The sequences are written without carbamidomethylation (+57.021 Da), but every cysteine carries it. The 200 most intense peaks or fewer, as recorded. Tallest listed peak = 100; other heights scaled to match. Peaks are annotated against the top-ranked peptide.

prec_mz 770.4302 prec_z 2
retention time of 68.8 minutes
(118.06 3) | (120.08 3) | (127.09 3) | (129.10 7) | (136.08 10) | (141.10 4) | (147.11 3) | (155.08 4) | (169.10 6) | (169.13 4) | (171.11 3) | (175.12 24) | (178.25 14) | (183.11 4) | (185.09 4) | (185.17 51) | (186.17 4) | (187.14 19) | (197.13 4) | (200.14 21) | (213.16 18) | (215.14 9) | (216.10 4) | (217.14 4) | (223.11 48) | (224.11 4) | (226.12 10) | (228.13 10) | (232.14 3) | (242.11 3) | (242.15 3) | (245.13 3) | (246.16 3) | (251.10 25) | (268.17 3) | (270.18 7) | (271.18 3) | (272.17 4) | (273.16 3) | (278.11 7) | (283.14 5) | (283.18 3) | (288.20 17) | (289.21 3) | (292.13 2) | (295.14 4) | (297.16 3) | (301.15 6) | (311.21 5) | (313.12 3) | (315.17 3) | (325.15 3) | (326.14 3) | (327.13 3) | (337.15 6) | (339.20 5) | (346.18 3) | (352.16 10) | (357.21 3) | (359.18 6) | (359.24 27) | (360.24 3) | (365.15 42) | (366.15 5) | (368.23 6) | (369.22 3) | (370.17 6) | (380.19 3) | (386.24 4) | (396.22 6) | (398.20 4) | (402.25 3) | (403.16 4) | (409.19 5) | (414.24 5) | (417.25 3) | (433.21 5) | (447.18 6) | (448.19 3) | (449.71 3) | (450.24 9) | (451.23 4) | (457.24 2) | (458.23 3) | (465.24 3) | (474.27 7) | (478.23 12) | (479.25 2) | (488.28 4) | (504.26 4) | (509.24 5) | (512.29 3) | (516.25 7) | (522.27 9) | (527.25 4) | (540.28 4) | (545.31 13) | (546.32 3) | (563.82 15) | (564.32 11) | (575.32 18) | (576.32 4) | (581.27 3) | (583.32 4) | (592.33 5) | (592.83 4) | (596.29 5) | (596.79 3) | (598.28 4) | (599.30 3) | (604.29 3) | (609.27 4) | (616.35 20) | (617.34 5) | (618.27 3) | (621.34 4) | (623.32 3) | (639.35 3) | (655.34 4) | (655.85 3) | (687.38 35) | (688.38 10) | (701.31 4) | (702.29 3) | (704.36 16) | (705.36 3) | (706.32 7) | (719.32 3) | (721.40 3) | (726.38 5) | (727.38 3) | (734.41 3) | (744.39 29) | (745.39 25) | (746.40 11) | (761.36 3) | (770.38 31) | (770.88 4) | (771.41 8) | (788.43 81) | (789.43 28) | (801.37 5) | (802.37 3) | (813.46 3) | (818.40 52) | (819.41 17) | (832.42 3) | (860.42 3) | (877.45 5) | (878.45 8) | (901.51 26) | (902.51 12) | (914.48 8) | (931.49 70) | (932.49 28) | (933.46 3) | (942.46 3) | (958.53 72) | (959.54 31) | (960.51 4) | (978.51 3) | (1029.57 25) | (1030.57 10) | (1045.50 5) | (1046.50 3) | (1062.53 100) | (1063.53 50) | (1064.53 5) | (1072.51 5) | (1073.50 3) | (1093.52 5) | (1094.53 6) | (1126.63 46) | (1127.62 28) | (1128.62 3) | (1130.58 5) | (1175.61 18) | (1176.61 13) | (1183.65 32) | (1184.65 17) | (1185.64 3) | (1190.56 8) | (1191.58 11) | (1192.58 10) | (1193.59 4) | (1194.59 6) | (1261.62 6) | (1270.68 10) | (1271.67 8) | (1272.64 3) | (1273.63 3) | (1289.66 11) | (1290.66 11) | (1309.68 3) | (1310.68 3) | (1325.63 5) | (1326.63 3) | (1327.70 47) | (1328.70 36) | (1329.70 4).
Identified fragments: 788.43 y8; 958.53 y10; 185.17 a2; 1327.70 y15; 1126.63 y12; 1328.70 y15 isotope; 687.38 y7; 1183.65 y13; 959.54 y10 isotope; 789.43 y8 isotope; 1127.62 y12 isotope; 359.24 y3; 901.51 y9; 1029.57 y11; 175.12 y1; 616.35 y6; 187.14 internal-LT-CO; 213.16 b2; 1184.65 y13 isotope; 563.82 y12²⁺; 545.31 y5; 902.51 y9 isotope; 564.32 y12²⁺ isotope; 1030.57 y11 isotope; 688.38 y7 isotope; 1270.68 y14; 226.12 internal-GPA; 215.14 internal-LT; 270.18 b3; 474.27 y4; 169.10 internal-PA; 396.22 b5-H2O; 592.33 y13²⁺; 283.14 internal-GPAG; 414.24 b5; 617.34 y6 isotope; 339.20 b4-H2O; 1329.70 y15 2nd isotope; 655.34 y15-H2O²⁺; 583.32 y13-H2O²⁺; 197.13 internal-LT-H2O; 141.10 internal-PA-CO; 592.83 y13²⁺ isotope; 386.24 a5; 621.34 b8-H2O; 186.17 a2 isotope; 155.08 internal-GP; 1309.68 y15-H2O; 357.21 b4; 1128.62 y12 2nd isotope; 242.15 internal-AGL; 360.24 y3 isotope; 127.09 internal-GP-CO; 1185.64 y13 2nd isotope; 639.35 b8; 1310.68 y15-H2O isotope; 242.11 internal-SGP; 546.32 y5 isotope; 246.16 y2; 171.11 internal-IG; 315.17 internal-IGSG; 734.41 b9-H2O; 457.24 y4-NH3
Candidate sequences:
1. VIGSGPAGLTAAADLAR (0.99)
Modifications: none
Elemental formula: C66H114N20O22
Calculated monoisotopic mass: 1538.8417 Da
Precursor mass error: +2.7 ppm
Intensity explained: 43%
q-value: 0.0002
Precursor neutral mass: 1538.846 Da
Specificity: one end was not made by the enzyme
Residues whose order the peaks leave open: V1-I2

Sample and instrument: In terms of species, the sample is from Moorella thermoacetica ATCC 39073. Sample conditions: strain: ATCC 39073. Proteins were cut into peptides with trypsin. Acquisition: HCD on Orbitrap Fusion Lumos.